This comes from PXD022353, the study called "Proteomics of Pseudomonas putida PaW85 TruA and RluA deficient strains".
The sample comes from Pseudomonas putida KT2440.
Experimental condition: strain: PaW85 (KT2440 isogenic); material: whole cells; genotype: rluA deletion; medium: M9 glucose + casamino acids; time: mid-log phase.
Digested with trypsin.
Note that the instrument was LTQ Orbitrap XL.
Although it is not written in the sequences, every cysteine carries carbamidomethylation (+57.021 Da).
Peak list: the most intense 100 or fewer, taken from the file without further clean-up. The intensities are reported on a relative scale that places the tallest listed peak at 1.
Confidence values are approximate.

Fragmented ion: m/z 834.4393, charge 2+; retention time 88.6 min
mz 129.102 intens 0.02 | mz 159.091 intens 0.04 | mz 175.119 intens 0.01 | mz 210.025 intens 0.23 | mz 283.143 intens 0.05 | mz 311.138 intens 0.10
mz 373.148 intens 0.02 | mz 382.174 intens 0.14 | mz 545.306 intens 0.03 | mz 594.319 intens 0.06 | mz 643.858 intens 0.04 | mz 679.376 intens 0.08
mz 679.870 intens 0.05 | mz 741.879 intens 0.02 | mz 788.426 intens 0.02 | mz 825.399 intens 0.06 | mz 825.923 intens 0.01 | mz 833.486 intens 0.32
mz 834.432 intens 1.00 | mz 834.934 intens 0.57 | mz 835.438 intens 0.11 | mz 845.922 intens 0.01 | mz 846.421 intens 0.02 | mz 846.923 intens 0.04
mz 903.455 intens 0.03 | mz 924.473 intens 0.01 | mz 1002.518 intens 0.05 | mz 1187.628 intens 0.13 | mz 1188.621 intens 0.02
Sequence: YFAVGKVDKDQIER
Probability correct: 0.99
PTMs: none
Molecular formula: C75H118N20O23
Theoretical neutral mass: 1666.8679 Da
Mass error: -2.3 ppm
Bond coverage: 8 of 13
From protein: Methionine synthase (metH, Q88KB5)
Position in protein: 1198-1211
Annotated peaks:
mz,ion
175.12,y1
545.31,y4
788.43,y6
903.46,y7
1002.52,y8
1187.63,y10
594.32,y10²⁺
643.86,y11²⁺
679.38,y12²⁺
311.14,b2
382.17,b3
283.14,a2
825.92,prec-NH3²⁺
1188.62,y10 13C